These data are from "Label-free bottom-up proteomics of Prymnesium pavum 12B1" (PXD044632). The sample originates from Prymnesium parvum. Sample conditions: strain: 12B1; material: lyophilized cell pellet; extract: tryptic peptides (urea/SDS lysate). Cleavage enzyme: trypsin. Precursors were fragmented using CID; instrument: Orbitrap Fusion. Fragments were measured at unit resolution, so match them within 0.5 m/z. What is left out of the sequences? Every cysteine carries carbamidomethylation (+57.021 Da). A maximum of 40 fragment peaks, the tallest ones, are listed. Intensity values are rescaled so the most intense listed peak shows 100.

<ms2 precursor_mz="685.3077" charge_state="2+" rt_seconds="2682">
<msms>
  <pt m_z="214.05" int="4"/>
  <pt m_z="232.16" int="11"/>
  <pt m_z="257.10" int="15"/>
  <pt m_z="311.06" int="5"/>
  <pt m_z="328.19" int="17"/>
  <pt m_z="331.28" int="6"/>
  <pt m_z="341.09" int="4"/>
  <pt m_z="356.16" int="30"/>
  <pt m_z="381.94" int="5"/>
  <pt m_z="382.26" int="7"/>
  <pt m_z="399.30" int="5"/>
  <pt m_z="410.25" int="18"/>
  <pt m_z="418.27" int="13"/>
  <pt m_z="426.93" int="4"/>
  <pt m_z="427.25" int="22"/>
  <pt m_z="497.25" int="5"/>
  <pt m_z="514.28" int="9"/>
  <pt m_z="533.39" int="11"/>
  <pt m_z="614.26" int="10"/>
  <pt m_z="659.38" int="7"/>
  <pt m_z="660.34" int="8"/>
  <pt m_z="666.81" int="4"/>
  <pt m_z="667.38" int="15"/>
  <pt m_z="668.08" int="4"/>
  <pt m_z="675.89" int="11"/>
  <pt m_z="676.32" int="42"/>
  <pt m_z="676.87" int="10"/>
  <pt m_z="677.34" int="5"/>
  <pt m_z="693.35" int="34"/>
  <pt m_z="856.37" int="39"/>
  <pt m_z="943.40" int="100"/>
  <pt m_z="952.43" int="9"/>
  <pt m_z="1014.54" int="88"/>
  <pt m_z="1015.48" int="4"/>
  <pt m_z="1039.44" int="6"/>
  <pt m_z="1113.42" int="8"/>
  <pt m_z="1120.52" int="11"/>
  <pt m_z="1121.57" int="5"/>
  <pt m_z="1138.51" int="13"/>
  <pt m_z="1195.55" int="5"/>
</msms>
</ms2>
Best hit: AANVASYCDSVGR (prob. 0.99)
Calculated mass: 1368.6092 Da; Cleavages seen: 11 of 12; From protein: ABC transporter domain-containing protein (AB1Y20_013293, A0AB34IN09); Protein's organism: Prymnesium parvum; Measured neutral mass: 1368.601 Da; Order taken from the database: none
Assignments: 214.05 y2-H2O+; 232.16 y2+; 257.10 b3+; 328.19 a4+; 331.28 y3+; 356.16 b4+; 399.30 a5+; 410.25 b5-NH3+; 418.27 y4+; 427.25 b5+; 497.25 b6-NH3+; 514.28 b6+; 533.39 y5+; 614.26 y11++; 659.38 b7-H2O+; 660.34 b7-NH3+; 676.32 precursor-H2O++; 693.35 y6+; 856.37 y7+; 943.40 y8+; 952.43 b9+; 1014.54 y9+; 1015.48 y9+ M+1; 1039.44 b10+; 1113.42 y10+; 1120.52 b11-H2O+; 1138.51 b11+; 1195.55 b12+